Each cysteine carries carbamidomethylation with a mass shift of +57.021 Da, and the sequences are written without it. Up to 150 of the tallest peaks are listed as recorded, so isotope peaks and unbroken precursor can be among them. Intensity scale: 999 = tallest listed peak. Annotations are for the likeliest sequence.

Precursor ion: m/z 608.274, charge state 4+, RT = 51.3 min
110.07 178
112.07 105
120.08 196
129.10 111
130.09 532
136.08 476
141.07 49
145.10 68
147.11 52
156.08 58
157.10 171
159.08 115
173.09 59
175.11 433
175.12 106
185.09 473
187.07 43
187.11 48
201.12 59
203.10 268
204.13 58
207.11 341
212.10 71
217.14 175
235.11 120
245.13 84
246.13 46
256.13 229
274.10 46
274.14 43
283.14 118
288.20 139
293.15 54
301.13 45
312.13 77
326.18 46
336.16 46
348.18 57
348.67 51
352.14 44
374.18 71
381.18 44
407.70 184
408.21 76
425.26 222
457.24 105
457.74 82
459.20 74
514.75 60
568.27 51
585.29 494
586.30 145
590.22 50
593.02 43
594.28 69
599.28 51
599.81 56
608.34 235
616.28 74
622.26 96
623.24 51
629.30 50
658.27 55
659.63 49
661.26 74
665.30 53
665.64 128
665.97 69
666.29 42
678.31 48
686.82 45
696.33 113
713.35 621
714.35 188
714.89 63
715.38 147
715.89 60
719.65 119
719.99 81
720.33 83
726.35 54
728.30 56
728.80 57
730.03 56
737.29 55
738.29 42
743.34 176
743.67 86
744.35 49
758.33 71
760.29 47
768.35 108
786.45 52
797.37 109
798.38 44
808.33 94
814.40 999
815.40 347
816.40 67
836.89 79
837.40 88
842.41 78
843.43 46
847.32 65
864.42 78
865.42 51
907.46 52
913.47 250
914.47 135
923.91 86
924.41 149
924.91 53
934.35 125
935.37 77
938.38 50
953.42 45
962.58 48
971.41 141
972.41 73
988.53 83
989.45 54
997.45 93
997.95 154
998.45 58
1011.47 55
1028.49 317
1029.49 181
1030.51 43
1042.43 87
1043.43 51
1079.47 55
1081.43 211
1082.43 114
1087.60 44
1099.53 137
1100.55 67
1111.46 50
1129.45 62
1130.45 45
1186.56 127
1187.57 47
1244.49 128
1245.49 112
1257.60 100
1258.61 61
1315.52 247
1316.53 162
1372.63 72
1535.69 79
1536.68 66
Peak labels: 110.07 = immonium H; 120.08 = immonium F; 136.08 = immonium Y; 141.07 = AS-H2O internal; 145.10 = TA-CO internal; 159.08 = AS internal; 173.09 = TA internal; 175.11 = a2; 175.12 = y1; 185.09 = b2-H2O; 187.07 = DA internal; 201.12 = VT internal; 203.10 = b2; 207.11 = AY-CO internal; 235.11 = AY internal; 256.13 = b3-H2O; 274.10 = DAS internal; 274.14 = b3; 288.20 = y2; 293.15 = y4++; 301.13 = HY internal; 312.13 = SSH internal; 336.16 = TAY internal; 348.67 = y5-NH3++; 407.70 = y6++; 408.21 = y6++ M+1; 425.26 = y3; 457.24 = y7++; 457.74 = y7++ M+1; 459.20 = FSSH internal; 514.75 = y8++; 568.27 = y4-NH3; 585.29 = y4; 586.30 = y4 M+1; 616.28 = y16+++; 629.30 = y11++; 665.30 = y17+++; 666.29 = b12++; 678.31 = y12-NH3++; 686.82 = y12++; 696.33 = y5-NH3; 713.35 = y5; 714.35 = y5 M+1; 719.65 = y18+++; 719.99 = y18+++ M+1; 720.33 = y18+++ M+2; 743.34 = y19+++; 758.33 = b7; 768.35 = y13++; 797.37 = y6-NH3; 798.38 = y6-NH3 M+1; 814.40 = y6; 815.40 = y6 M+1; 816.40 = y6 M+2; 836.89 = y14++; 913.47 = y7; 914.47 = y7 M+1; 923.91 = y16++; 924.41 = y16++ M+1; 924.91 = y16++ M+2; 997.45 = y17++; 997.95 = y17++ M+1; 998.45 = y17++ M+2; 1011.47 = y8-NH3; 1028.49 = y8; 1029.49 = y8 M+1; 1030.51 = y8 M+2; 1099.53 = y9; 1186.56 = y10; 1187.57 = y10 M+1; 1257.60 = y11; 1258.61 = y11 M+1; 1372.63 = y12; 1535.69 = y13; 1536.68 = y13 M+1
Likeliest peptide: TTAYFSSHYDASADVTQCHIR
How sure: 99%
Theoretical neutral mass: 2429.0706 Da
Explained intensity: 63%
Bond coverage: 18 of 20
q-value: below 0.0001
Protein match: Peptidase, M28 family protein (TGME49_225850, S8F0T7)
Location: 1358-1378
Observed mass: 2429.067 Da

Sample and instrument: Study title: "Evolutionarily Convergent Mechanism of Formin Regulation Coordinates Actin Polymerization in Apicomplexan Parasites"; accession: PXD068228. Sample organism: Toxoplasma gondii ME49. Proteolytic enzyme: trypsin. Recorded on Orbitrap Eclipse.